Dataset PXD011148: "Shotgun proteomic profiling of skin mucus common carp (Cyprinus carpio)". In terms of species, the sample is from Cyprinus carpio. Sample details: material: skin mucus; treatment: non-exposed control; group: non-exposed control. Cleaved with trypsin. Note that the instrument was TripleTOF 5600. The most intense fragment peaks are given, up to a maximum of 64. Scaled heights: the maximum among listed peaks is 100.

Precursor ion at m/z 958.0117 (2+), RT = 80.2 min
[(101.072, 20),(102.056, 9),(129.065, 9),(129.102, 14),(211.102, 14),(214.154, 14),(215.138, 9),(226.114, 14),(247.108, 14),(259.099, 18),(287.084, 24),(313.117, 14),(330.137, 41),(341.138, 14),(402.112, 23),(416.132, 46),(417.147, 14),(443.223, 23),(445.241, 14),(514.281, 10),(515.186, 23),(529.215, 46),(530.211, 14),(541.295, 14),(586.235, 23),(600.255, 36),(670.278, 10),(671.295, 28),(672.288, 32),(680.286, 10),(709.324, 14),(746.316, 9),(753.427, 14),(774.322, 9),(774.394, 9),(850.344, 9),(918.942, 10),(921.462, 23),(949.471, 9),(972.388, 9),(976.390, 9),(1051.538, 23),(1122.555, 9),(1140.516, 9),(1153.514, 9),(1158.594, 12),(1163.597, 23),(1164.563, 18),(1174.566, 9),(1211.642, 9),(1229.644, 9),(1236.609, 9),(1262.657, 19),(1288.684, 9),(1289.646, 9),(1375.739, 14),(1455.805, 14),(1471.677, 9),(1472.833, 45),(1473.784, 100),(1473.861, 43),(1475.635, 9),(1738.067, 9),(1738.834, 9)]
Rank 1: SNQLPLVIEFTEQTAPK
Certainty: 0.90
Formula: C86H139N21O28
Mass error: -0.5 ppm
Intensity explained: 16%
Observed mass: 1914.009 Da
Peak labels:
[(101.072, 20) (imm(Q)),(102.056, 9) (?),(129.065, 9) (?),(129.102, 14) (y1-H2O+),(211.102, 14) (?),(214.154, 14) (?),(215.138, 9) (?),(226.114, 14) (?),(247.108, 14) (?),(259.099, 18) (?),(287.084, 24) (?),(313.117, 14) (?),(330.137, 41) (b3+),(341.138, 14) (?),(402.112, 23) (?),(416.132, 46) (?),(417.147, 14) (?),(443.223, 23) (b4+),(445.241, 14) (?),(514.281, 10) (?),(515.186, 23) (?),(529.215, 46) (?),(530.211, 14) (?),(541.295, 14) (?),(586.235, 23) (?),(600.255, 36) (?),(670.278, 10) (?),(671.295, 28) (?),(672.288, 32) (?),(680.286, 10) (?),(709.324, 14) (?),(746.316, 9) (?),(753.427, 14) (?),(774.322, 9) (?),(774.394, 9) (y7+),(850.344, 9) (?),(918.942, 10) (?),(921.462, 23) (y8+),(949.471, 9) (?),(972.388, 9) (?),(976.390, 9) (?),(1051.538, 23) (?),(1122.555, 9) (?),(1140.516, 9) (?),(1153.514, 9) (?),(1158.594, 12) (?),(1163.597, 23) (y10+),(1164.563, 18) (?),(1174.566, 9) (?),(1211.642, 9) (?),(1229.644, 9) (?),(1236.609, 9) (?),(1262.657, 19) (y11+),(1288.684, 9) (?),(1289.646, 9) (?),(1375.739, 14) (y12+),(1455.805, 14) (?),(1471.677, 9) (?),(1472.833, 45) (?),(1473.784, 100) (?),(1473.861, 43) (?),(1475.635, 9) (?),(1738.067, 9) (?),(1738.834, 9) (?)]